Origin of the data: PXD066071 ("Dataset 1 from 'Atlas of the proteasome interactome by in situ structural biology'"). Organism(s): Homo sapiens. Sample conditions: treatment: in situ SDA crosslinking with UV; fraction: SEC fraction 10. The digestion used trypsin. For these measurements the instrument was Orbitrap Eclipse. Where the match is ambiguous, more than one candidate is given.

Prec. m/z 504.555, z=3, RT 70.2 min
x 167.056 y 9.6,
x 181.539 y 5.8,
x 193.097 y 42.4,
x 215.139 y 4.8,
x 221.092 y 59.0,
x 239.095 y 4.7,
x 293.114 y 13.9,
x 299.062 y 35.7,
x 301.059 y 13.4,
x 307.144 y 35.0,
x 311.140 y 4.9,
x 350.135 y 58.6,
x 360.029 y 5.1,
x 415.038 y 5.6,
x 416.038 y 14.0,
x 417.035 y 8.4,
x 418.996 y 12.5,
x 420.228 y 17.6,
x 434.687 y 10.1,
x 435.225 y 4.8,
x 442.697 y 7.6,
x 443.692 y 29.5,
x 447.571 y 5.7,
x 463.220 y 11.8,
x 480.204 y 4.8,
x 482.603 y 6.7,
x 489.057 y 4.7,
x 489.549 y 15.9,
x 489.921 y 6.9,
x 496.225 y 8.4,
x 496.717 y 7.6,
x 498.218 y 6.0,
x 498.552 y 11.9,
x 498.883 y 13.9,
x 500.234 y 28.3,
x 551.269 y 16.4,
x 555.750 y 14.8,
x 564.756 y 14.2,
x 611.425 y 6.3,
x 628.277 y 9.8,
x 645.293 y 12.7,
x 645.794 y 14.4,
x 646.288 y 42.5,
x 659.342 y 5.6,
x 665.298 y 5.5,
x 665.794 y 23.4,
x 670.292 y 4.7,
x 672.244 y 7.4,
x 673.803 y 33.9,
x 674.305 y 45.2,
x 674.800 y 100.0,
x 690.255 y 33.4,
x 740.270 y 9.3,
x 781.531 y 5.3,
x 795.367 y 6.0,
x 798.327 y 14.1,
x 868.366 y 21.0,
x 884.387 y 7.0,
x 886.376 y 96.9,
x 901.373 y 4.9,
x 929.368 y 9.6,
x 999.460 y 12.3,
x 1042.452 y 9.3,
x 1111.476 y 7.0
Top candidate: YGYEIPVDMLC[Carbamidomethyl]K with an aluminium ion in place of three protons (+23.958 Da) (unlocalised)
Probability correct: 0.90
Organism: Homo sapiens
Peaks accounted for: 674.800 y11++, 886.376 y7, 221.092 b2, 350.135 internal GYE, 646.288 y10++, 193.097 a2, 307.144 y2, 690.255 y5, 443.692 y7++, 500.234 y8++, 665.794 y11-H2O++, 868.366 y7-H2O, 420.228 y3, 551.269 y4, 555.750 y9-H2O++, 564.756 y9++, 498.883 prec-NH3+++, 293.114 internal YE, 999.460 y8, 498.552 prec-H2O+++, 463.220 internal GYEI, 434.687 y7-H2O++, 740.270 internal PVD[Cation:Al]MLC[Carbamidomethyl], 672.244 y5-H2O, 1111.476 y9-NH3